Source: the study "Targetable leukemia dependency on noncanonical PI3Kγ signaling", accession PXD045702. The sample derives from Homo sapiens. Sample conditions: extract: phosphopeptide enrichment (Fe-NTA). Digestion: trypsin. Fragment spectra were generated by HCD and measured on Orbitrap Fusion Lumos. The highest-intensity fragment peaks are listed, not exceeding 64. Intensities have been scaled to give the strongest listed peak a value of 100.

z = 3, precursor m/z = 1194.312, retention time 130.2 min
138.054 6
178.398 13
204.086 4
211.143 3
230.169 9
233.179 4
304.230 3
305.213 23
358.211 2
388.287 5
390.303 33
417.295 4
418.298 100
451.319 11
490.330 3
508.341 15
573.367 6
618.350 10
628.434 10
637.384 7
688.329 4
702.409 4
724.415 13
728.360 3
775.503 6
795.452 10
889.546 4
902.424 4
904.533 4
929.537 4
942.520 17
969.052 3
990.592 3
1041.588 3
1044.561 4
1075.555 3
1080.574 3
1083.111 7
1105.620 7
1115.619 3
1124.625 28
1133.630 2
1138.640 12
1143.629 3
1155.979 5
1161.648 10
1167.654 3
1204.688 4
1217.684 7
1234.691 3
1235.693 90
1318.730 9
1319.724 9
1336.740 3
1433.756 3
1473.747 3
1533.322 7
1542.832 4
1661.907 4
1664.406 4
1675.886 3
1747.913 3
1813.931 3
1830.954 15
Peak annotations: [(451.319, "y1 +K(tmtpro)"), (508.341, "y2 +G"), (637.384, "y3 +E"), (724.415, "y4 +S"), (795.452, "y5 +A"), (942.520, "y6 +F"), (1041.588, "y7 +V"), (1138.640, "y8 +P"), (1235.693, "y9 +P"), (618.350, "y9^2"), (418.298, "b1 +(tmtpro)-I"), (628.434, "b3 +PL"), (775.503, "b4 +F"), (889.546, "b5 +N"), (990.592, "b6 +T"), (1105.620, "b7 +D"), (1204.688, "b8 +V"), (1319.724, "b9 +D"), (1433.756, "b10 +N"), (1675.886, "b12 +LE"), (1083.111, "b14^2 +GK(tmtpro)"), (490.330, "y2-H2O"), (1217.684, "y9-H2O"), (1318.730, "y10-H3PO4"), (904.533, "y12-H3PO4^2"), (969.052, "y13-H3PO4^2"), (1533.322, "y23-H3PO4^2"), (1124.625, "b15-H3PO4^2"), (390.303, "a1"), (1161.648, "precursor-H3PO4^3"), (211.143, "internal-PL"), (358.211, "internal-PLF"), (688.329, "internal-PLFNTD"), (305.213, "tag ion")]
Best match: (tmtpro)-IPLFNTDVDNLEGK(tmtpro)T(ph)PPVFASEGK(tmtpro)
Match probability: 0.99
Calculated monoisotopic mass: 3579.9048 Da; Intensity explained: 78%; Backbone bonds with an ion: 20 of 23; Protein: Pseudouridylate synthase 7 homolog (PUS7, Q96PZ0); Position in protein: 596-619; Taxon: Homo sapiens; Measured neutral mass: 3579.914 Da